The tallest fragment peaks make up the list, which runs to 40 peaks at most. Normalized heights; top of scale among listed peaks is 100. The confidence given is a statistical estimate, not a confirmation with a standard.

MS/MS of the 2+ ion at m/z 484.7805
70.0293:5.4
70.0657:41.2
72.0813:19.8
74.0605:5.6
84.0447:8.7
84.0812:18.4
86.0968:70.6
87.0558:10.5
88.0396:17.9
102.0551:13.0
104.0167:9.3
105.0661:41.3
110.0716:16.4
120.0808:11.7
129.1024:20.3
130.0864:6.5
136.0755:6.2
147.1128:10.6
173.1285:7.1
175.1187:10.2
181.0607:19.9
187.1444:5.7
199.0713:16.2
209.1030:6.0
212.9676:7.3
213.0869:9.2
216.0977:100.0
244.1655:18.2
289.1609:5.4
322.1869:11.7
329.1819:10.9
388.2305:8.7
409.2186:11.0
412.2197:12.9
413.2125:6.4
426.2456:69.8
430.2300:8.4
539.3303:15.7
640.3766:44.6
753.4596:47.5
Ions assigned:
216.0977,b2
86.0968,Imm-L/I
426.2456,y4
753.4596,y7
70.0657,Imm-P
199.0713,b2-NH3
539.3303,y5
412.2197,b4-H2O
409.2186,y4-NH3
329.1819,b3
175.1187,y1
84.0447,Imm-Q-NH3
430.2300,b4
74.0605,Imm-T
Call: SQLTIPGPR
Confidence: 0.90
Lower-ranked matches: none in contention
Chemical formula: C42H73N13O13
Monoisotopic mass: 967.5451 Da
Order taken from the database: S1-Q2, P6-P8

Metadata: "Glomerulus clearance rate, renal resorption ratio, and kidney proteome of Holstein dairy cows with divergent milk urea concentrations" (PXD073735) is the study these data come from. Species of origin: Bos taurus. Sample conditions: strain: German Holstein; material: kidney cortex and medulla; medium: total mixed ration, 15% crude protein. Protein cleavage by trypsin. The spectra were recorded on Q Exactive HF.